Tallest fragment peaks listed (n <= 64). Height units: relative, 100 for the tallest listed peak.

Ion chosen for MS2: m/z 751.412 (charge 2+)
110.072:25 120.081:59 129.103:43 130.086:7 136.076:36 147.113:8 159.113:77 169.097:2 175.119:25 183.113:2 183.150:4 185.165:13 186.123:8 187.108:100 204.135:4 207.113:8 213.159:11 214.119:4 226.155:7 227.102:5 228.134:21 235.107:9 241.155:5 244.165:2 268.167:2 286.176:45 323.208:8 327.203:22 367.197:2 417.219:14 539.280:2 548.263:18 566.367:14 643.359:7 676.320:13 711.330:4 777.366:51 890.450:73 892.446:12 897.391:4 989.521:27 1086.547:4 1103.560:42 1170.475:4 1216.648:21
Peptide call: SVVLNVLTQMGNAR
Match probability: 99%
Other candidates: none close
PTMs: none
Elemental formula: C63H112N20O20S
Matched intensity: 68%
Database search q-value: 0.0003
Measured neutral mass: 1500.809 Da
Order not fixed by the main ion series: S1-V2, G11-A13
Ions assigned:
a2 159.113
b2-H2O 169.097
y1 175.119
internal VL-CO 185.165
internal NV-CO 186.123
b2 187.108
internal VL 213.159
internal NV 214.119
internal LN 228.134
b3-H2O 268.167
b3 286.176
internal VLN 327.203
y4 417.219
y5 548.263
y6 676.320
y7 777.366
y8 890.450
y9 989.521
y10-NH3 1086.547
y10 1103.560
y11 1216.648

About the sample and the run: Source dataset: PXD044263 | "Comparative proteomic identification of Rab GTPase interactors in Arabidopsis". The sample originates from Arabidopsis thaliana. Sample details: strain: Col-0; material: roots; treatment: naphthyl acetic acid; dose: 5 µM; time: 3 days after treatment (17 days growth); medium: 0.3x Murashige and Skoog, 1% sucrose, liquid; extract: anti-GFP co-immunoprecipitation of crosslinked microsomes. Proteolytic enzyme: trypsin. What were the spectra measured on? Q Exactive.